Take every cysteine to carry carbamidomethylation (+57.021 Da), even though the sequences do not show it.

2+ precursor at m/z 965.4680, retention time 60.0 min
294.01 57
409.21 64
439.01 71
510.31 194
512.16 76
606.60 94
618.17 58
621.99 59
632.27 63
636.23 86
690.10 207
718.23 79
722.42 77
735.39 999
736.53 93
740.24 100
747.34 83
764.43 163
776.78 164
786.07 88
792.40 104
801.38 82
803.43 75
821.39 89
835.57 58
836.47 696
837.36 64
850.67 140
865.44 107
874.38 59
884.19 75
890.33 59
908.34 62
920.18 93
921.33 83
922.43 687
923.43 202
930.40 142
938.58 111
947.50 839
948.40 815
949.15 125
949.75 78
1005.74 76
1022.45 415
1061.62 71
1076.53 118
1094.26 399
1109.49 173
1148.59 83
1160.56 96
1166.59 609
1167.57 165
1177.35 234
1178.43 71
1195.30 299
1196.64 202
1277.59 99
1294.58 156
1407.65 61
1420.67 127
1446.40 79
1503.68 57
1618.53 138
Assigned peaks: 409.21 is y3 +DIR[Label:13C(6)] | 510.31 is y4 +T | 735.39 is y6 +PQ | 836.47 is y7 +T | 1022.45 is y9 +GE | 1109.49 is y10 +S | 1166.59 is y11 +G | 1294.58 is y12 +Q | 1407.65 is y13 +L | 786.07 is y14 2+ +Y | 636.23 is b5 | 764.43 is b6 +Q | 821.39 is b7 +G | 908.34 is b8 +S | 1420.67 is b13 | 1148.59 is y11-H2O | 1277.59 is y12-NH3 | 618.17 is b5-H2O | 747.34 is b6-NH3 | 803.43 is b7-H2O | 890.33 is b8-H2O | 1076.53 is b10-H2O | 1503.68 is b14-H2O | 947.50 is b9-H2O or y8-H2O | 736.53 is y6 isotope | 837.36 is y7 isotope | 1167.57 is y11 isotope
Assignment: MLDYLQGSGETPQTDIR[Label:13C(6)]
How sure: 0.99
Mods: a heavy SILAC label on R17
Chemical formula: C75[13C]6H130N22O30S
Calculated monoisotopic mass: 1928.9245 Da
Mass error: -1.6 ppm
Matched intensity: 50%
Cleavages seen: 10 of 16
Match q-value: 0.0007
Protein: Neutral alpha-glucosidase AB (Ganab, Q8BHN3)
Residues the ladder does not order: M1-D3, G9-E10, P12-Q13, D15-R17

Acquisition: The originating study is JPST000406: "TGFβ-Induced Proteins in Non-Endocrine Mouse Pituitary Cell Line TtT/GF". In terms of species, the sample is from Mus musculus. Proteolytic enzyme: trypsin. Which instrument? LTQ Orbitrap. The fragment scans are low resolution (about ±0.5 m/z).